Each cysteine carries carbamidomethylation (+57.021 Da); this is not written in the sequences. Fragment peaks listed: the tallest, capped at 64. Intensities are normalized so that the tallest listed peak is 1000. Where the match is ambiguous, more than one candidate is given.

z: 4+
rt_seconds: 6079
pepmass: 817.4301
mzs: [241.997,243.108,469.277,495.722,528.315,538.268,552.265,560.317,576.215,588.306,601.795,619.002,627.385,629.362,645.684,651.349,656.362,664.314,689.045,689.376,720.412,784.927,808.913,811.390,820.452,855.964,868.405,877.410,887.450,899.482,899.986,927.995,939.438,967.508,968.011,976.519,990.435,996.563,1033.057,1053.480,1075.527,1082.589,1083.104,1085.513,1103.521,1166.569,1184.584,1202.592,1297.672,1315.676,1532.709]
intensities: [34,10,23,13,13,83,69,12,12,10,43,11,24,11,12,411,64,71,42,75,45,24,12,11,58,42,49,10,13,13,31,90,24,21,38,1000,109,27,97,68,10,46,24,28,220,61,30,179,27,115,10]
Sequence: SEEETKTAGGIVLPGSAAEKPNRGEVVAVGTGR
Confidence: 90%
Other contenders: none
Modifications: none; Chemical formula: C137H232N42O50; Mass error: +0.3 ppm; Bonds covered: 13 of 32; Source protein: Co-chaperonin GroES (groES, P30720); Position in protein: 15-47; Observed mass: 3265.691 Da
Identified fragments:
  976.519 y20(2+)
  651.349 y20(3+)
  1103.521 b11
  1202.592 b12
  1315.676 b13
  990.435 b10
  1033.057 y21(2+)
  927.995 y19(2+)
  689.376 y21(3+)+i
  552.265 b11(2+)
  656.362 y13(2+)
  820.452 y16(2+)
  1082.589 y22(2+)
  720.412 y14(2+)
  601.795 b12(2+)
  855.964 y17(2+)
  689.045 y21(3+)
  968.011 y20-NH3(2+)
  1184.584 b12-H2O
  1085.513 b11-H2O
  1297.672 b13-H2O
  784.927 y15(2+)
  967.508 y20-H2O(2+)
  495.722 b10(2+)
  899.482 y18(2+)
  560.317 y6
  576.215 b5
  619.002 y19(3+)
  1075.527 b22-NH3(2+)

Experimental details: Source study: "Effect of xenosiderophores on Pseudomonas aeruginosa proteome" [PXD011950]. Sampled organism(s): Pseudomonas aeruginosa PAO1. Sample conditions: strain: PAO1; material: cell lysate; medium: iron-starvation medium. Digestion protease: trypsin. Run on Q Exactive.